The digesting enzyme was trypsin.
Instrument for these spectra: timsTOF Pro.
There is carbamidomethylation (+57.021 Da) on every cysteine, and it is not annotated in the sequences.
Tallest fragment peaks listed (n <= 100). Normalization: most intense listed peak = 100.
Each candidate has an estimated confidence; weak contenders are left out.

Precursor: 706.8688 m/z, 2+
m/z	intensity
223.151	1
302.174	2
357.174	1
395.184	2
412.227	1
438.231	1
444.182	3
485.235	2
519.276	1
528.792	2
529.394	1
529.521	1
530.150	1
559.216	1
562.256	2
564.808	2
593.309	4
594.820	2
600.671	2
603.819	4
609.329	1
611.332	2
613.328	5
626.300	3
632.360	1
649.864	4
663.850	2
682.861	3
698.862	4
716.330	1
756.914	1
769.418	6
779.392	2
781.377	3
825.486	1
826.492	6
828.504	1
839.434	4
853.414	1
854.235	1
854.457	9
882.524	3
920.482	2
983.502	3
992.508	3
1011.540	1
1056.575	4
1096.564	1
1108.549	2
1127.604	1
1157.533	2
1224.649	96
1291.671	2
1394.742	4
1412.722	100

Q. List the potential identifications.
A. STPASSIHLVDASK [confident]

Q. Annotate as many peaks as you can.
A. y5 = 519.276, y6 +L = 632.360, y7 +H = 769.418, y10 +SSI = 1056.575, y10²⁺ = 528.792, y11 +A = 1127.604, y12 +P = 1224.649, b4 = 357.174, b8 = 781.377, b11 +LVD = 1108.549, y12-H2O²⁺ = 603.819

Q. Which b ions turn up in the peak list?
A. b4, b8 and b11.